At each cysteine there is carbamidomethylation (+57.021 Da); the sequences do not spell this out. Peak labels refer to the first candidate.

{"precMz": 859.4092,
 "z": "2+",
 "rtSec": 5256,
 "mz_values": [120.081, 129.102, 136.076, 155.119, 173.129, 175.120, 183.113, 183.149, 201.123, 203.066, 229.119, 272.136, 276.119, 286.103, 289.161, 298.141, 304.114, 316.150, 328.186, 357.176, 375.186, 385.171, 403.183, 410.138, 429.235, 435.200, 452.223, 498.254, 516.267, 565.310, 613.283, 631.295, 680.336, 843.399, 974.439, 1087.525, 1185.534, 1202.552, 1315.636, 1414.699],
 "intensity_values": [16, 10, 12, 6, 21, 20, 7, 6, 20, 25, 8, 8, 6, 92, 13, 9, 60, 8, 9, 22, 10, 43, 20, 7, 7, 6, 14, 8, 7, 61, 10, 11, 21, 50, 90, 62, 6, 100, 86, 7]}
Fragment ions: 175.12 y1, 289.16 y2, 452.22 y3, 565.31 y4, 680.34 y5, 843.40 y6, 974.44 y7, 1087.53 y8, 1202.55 y9, 1315.64 y10, 1414.70 y11, 203.07 b2, 304.11 b3, 403.18 b4, 516.27 b5, 631.30 b6, 272.14 y2-NH3, 435.20 y3-NH3, 1185.53 y9-NH3, 286.10 b3-H2O, 385.17 b4-H2O, 498.25 b5-H2O, 613.28 b6-H2O, 276.12 a3, 375.19 a4, 173.13 int. TV-CO, 183.11 int. TV-H2O, 201.12 int. TV, 229.12 int. LD, 298.14 int. DTV-H2O, 316.15 int. DTV, 328.19 int. VLD, 410.14 int. MYD, 429.24 int. DTVL, 136.08 imm(Y)
Plausible peptides:
#1 SDTVLDIMYDLYNR [near certain, 99%]
Modified residues: none
Elemental formula: C75H116N18O26S
Monoisotopic mass: 1716.8029 Da
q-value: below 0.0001
Neutral mass: 1716.804 Da
Order not shown by the fragments: S1-D2

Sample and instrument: This sample is of Dreissena polymorpha origin. The proteins had been digested by trypsin. The spectra were recorded on Q Exactive.